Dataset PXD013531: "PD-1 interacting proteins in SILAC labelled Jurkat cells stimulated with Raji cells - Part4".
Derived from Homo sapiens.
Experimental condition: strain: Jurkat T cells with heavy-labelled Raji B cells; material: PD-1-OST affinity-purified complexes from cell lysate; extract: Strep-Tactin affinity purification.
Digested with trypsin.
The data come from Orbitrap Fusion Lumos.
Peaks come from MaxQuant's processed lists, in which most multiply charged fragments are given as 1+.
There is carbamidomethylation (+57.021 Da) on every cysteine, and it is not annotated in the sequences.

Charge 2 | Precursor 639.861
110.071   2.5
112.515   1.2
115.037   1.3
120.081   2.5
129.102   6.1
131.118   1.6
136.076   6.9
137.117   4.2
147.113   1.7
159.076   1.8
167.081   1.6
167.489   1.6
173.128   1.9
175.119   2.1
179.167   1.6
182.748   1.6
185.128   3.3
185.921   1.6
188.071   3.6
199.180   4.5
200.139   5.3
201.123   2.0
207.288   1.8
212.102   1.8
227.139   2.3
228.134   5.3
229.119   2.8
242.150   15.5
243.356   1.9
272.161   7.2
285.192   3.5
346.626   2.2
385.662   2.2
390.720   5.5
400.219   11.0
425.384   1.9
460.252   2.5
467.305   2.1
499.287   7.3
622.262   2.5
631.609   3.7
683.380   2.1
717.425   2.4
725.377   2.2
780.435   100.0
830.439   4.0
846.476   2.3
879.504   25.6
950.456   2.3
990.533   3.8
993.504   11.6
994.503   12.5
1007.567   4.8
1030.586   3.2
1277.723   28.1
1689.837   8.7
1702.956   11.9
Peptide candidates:
1. SAIQVPTDLAQK[Label:13C(6)15N(2)]	firm, 99%
PTMs: a heavy SILAC label on K12; Bond coverage: 6 of 11; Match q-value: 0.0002; Species: Homo sapiens; Residues the ladder does not order: S1-A2, T7-D8, L9-K12
Interpreted peaks: 137.117 y1-H2O, 159.076 b2, 185.128 AI internal, 200.139 QV-CO internal, 201.123 DL-CO internal, 228.134 QV internal, 229.119 DL internal, 242.150 IQ internal, 272.161 b3, 390.720 y7 2+, 400.219 b4, 467.305 y4, 499.287 b5, 683.380 y6, 780.435 y7, 879.504 y8, 990.533 y9-NH3, 1007.567 y9